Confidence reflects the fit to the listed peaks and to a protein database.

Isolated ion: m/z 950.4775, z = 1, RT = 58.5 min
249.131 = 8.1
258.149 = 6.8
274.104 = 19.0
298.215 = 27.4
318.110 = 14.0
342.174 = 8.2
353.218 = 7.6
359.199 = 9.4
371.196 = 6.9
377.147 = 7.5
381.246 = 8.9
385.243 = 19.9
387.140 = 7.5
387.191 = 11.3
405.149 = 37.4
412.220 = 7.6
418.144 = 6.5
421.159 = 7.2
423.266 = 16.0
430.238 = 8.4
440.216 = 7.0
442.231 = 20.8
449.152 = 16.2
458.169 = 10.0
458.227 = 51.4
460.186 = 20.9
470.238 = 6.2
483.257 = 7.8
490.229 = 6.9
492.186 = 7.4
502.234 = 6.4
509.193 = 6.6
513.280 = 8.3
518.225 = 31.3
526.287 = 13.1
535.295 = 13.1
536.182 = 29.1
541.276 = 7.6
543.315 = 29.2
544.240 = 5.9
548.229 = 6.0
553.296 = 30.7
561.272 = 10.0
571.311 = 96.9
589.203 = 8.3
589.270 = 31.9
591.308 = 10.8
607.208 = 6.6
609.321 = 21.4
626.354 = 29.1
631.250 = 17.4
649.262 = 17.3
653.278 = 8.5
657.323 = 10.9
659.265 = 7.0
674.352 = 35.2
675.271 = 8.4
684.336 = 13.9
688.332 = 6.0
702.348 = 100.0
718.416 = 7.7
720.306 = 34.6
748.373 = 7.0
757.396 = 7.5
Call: ALLSGEMMV (0.65); alternatively ALISDAMVM (0.30)
More than one sequence is compatible with the scan.
Neutral mass: 949.470 Da
Ion assignments for the leading candidate: 249.13 (y2), 258.15 (int(LSG)), 274.10 (int(SGE)), 298.22 (b3), 318.11 (int(GEM)), 385.24 (b4), 387.19 (int(LSGE)), 405.15 (int(SGEM)), 449.15 (int(GEMM)), 509.19 (y4), 543.32 (a6), 548.23 (y5-H2O), 553.30 (b6-H2O), 571.31 (b6), 653.28 (y6), 674.35 (a7), 684.34 (b7-H2O), 702.35 (b7)

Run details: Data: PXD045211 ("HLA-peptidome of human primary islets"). The sample comes from Homo sapiens. Sample conditions: material: pancreatic islets; clinical group: non-diabetic donor; treatment: none (untreated); extract: HLA class I-bound peptides (W6/32 immunoprecipitation). The spectra come from peptides that were not subjected to protease digestion. MS instrument: timsTOF SCP.